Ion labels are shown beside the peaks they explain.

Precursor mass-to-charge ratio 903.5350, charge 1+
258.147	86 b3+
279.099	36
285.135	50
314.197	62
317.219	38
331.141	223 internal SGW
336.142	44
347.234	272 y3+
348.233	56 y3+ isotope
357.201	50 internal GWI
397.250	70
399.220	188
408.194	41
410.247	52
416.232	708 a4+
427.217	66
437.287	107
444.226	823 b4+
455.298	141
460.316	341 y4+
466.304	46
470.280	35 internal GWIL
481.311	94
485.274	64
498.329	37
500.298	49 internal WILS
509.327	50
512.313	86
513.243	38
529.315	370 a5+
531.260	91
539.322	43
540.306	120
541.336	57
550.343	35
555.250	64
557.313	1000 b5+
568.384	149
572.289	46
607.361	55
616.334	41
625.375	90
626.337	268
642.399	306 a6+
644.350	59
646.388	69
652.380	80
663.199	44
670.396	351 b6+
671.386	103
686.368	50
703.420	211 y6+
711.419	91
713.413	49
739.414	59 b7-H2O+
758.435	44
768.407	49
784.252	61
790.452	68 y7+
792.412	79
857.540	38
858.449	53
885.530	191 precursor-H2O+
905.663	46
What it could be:
- LSGWILSK | near certain
Modified residues: none | Molecular formula: C43H70N10O11 | Theoretical neutral mass: 902.5226 Da | Error: +5.7 ppm | Bond coverage: 6 of 7 | Source protein: Calnexin (CANX, P27824) | Location: 80-87 | Taxon: Homo sapiens | Precursor neutral mass: 902.528 Da

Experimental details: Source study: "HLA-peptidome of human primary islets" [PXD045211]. Sample: Homo sapiens. Protease: none. The experiment used timsTOF SCP as its mass spectrometer.